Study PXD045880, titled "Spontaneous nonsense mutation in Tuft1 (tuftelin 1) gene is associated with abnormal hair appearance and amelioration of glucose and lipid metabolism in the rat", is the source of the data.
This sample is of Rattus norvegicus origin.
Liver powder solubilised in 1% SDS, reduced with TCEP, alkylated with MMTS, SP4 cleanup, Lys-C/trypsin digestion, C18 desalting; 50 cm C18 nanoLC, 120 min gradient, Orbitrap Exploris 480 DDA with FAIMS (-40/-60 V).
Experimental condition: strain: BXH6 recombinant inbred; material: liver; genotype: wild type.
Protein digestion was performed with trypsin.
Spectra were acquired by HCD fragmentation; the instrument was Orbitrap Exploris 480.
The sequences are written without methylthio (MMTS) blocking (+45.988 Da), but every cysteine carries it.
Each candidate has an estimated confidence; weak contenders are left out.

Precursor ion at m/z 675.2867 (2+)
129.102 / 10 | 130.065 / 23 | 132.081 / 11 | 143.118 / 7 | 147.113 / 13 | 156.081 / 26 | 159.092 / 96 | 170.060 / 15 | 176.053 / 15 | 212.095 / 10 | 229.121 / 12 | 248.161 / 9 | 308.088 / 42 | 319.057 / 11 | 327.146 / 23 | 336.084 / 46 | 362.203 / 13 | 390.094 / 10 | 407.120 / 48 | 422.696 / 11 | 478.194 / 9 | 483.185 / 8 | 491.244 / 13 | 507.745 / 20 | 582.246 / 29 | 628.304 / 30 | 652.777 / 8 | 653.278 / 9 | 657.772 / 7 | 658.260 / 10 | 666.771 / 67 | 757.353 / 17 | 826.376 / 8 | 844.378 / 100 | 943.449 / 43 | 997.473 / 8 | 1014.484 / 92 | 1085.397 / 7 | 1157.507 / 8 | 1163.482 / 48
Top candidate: WCAVSEHENTK
Est. probability: 99%
Modifications: only the fixed ones
Calculated mass: 1348.5540 Da
Explained intensity: 77%
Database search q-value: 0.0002
Measured neutral mass: 1348.559 Da
Interpreted peaks:
129.102 / 10 "y1-H2O" | 130.065 / 23 "n/a" | 132.081 / 11 "n/a" | 143.118 / 7 "n/a" | 147.113 / 13 "y1" | 156.081 / 26 "n/a" | 159.092 / 96 "imm W" | 170.060 / 15 "n/a" | 176.053 / 15 "n/a" | 212.095 / 10 "n/a" | 229.121 / 12 "n/a" | 248.161 / 9 "y2" | 308.088 / 42 "a2" | 319.057 / 11 "n/a" | 327.146 / 23 "n/a" | 336.084 / 46 "b2" | 362.203 / 13 "y3" | 390.094 / 10 "n/a" | 407.120 / 48 "b3" | 422.696 / 11 "y7^2" | 478.194 / 9 "n/a" | 483.185 / 8 "internal SEHE" | 491.244 / 13 "y4" | 507.745 / 20 "y9^2" | 582.246 / 29 "y10^2" | 628.304 / 30 "y5" | 652.777 / 8 "n/a" | 653.278 / 9 "n/a" | 657.772 / 7 "n/a" | 658.260 / 10 "n/a" | 666.771 / 67 "precursor-NH3^2" | 757.353 / 17 "y6" | 826.376 / 8 "y7-H2O" | 844.378 / 100 "y7" | 943.449 / 43 "y8" | 997.473 / 8 "n/a" | 1014.484 / 92 "y9" | 1085.397 / 7 "n/a" | 1157.507 / 8 "n/a" | 1163.482 / 48 "y10"